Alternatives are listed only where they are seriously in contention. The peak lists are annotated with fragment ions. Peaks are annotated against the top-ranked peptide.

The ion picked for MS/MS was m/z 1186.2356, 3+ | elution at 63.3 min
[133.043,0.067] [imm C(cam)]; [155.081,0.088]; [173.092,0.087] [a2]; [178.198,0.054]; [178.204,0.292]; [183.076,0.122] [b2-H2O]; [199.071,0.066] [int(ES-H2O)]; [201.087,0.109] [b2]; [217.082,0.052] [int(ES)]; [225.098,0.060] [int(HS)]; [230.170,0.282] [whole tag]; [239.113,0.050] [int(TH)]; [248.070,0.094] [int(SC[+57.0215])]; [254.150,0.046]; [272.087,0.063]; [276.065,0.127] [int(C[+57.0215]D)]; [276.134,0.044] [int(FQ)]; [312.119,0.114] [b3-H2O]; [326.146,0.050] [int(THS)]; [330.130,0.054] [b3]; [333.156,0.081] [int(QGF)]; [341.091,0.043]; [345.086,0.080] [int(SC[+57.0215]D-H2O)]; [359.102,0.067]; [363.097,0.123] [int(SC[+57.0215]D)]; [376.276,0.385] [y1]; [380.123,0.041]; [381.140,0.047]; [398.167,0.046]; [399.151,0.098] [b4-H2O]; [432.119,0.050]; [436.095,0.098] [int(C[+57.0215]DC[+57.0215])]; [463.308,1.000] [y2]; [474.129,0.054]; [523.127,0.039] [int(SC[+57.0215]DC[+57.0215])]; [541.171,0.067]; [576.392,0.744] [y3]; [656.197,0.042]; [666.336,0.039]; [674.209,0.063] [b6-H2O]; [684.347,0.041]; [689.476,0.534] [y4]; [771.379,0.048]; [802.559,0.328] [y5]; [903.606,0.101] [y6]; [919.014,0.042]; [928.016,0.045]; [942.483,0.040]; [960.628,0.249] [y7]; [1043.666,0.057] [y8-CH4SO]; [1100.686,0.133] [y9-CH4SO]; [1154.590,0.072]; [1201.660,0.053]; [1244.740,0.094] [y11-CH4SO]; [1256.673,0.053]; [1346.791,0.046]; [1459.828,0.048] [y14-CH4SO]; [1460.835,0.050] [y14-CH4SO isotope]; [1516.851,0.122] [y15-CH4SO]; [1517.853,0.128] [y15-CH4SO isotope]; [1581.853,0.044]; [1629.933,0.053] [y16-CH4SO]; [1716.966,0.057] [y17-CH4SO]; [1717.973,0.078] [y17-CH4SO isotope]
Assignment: EAESC[+57.0215]DC[+57.0215]LQGFQLTHSLGGGTGSGM[+15.9949]GTLLISK[+229.1629]
Confidence in the match: 0.90
Lower-ranked matches: none close
Mods: carbamidomethylation on C5, carbamidomethylation on C7, oxidation on M25 and a TMT 6/10/11-plex tag on K32
Matched intensity: 80%
Backbone bonds with an ion: 9 of 31
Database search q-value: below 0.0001
Neutral mass: 3555.685 Da
Order not fixed by the main ion series: E1-A2, S4-M25

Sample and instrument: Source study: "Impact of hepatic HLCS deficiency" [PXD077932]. The sample was taken from Mus musculus. Experimental condition: run type: fraction series; material: liver; genotype: Hlcs floxed; time: 24 h fasted; tmt mix: eGFP-injected control and iCre-injected Hlcs liver knockout; fraction: 3. Enzyme: trypsin. Instrument: Orbitrap Fusion Lumos; fragmentation: HCD.